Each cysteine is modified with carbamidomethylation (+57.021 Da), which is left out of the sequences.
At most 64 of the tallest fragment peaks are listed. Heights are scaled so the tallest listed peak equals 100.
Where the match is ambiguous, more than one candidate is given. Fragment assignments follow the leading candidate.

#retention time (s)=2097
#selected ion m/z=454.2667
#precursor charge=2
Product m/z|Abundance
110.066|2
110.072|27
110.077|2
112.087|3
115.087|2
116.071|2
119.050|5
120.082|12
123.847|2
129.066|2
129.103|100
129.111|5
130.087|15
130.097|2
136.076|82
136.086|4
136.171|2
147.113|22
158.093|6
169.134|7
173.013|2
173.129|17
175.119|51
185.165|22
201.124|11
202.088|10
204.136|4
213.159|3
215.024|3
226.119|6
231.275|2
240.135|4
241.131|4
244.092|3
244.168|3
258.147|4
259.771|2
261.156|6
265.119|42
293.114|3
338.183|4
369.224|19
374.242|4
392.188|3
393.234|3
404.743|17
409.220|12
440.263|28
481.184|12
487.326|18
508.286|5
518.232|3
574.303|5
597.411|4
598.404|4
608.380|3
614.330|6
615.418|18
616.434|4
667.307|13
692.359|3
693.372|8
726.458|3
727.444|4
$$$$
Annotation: y1 (147.113), y2 (204.136), y3 (261.156), y4 (374.242), y5 (487.326), y5^2 (244.168), y6 (615.418), b2 (293.114), y1-H2O (129.103), y1-NH3 (130.087), y6-NH3 (598.404), y7-H2O (726.458), y7-NH3 (727.444), a2 (265.119), imm Y (136.076)
Top candidate: YEKLIGGK (firm)
Theoretical neutral mass: 906.5175 Da
Precursor error: +1.5 ppm
Matched intensity: 46%
Bond coverage: 6 of 7
From protein: Hexokinase-4 (GCK, P35557)
Location: 289-296
Taxon: Homo sapiens
Observed mass: 906.519 Da
Order not shown by the fragments: Y1-E2

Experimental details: Sample from Homo sapiens. Fragmentation technique: HCD.